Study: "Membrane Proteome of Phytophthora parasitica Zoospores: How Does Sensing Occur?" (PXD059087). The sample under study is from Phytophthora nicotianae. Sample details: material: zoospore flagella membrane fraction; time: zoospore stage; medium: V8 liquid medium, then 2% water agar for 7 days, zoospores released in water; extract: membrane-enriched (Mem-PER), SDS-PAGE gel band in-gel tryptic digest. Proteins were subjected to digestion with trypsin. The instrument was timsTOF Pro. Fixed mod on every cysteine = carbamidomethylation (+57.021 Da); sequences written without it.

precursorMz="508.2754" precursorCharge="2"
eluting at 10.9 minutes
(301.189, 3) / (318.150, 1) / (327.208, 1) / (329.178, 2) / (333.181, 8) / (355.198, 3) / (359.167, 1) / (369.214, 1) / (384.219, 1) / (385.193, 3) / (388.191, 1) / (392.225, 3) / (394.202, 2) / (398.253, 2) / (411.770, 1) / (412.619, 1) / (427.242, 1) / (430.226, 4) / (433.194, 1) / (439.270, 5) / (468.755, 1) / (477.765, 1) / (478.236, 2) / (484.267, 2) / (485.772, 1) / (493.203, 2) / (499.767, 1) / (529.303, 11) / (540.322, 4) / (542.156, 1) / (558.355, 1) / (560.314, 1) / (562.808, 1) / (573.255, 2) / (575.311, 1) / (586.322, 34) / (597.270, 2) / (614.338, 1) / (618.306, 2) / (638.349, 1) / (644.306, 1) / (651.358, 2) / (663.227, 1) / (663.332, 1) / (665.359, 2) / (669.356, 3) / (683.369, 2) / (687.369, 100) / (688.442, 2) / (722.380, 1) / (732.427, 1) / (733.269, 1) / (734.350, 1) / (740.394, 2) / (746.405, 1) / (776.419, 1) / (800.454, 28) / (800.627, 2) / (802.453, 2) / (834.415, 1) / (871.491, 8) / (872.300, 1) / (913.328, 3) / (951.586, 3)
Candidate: GSAITGPVGKE
Match confidence: 0.99
Alternatives: n/a
Modified residues: none
Formula: C43H74N12O16
Monoisotopic mass: 1014.5346 Da
Mass error: +1.6 ppm
Explained intensity: 73%
Backbone bonds with an ion: 7 of 10
Species: Phytophthora nicotianae
Precursor neutral mass: 1014.536 Da
Peptide ends: one end was not made by the enzyme
Order not fixed by the main ion series: G1-S2, P7-V8, K10-E11
Interpreted peaks: 301.189 (a4) | 329.178 (b4) | 333.181 (y3) | 355.198 (internal-TGPV) | 369.214 (internal-ITGP) | 427.242 (y9-H2O²⁺) | 430.226 (b5) | 499.767 (prec-NH3²⁺) | 529.303 (y5) | 586.322 (y6) | 665.359 (b8-H2O) | 669.356 (y7-H2O) | 683.369 (b8) | 687.369 (y7) | 722.380 (b9-H2O) | 740.394 (b9) | 800.454 (y8) | 871.491 (y9)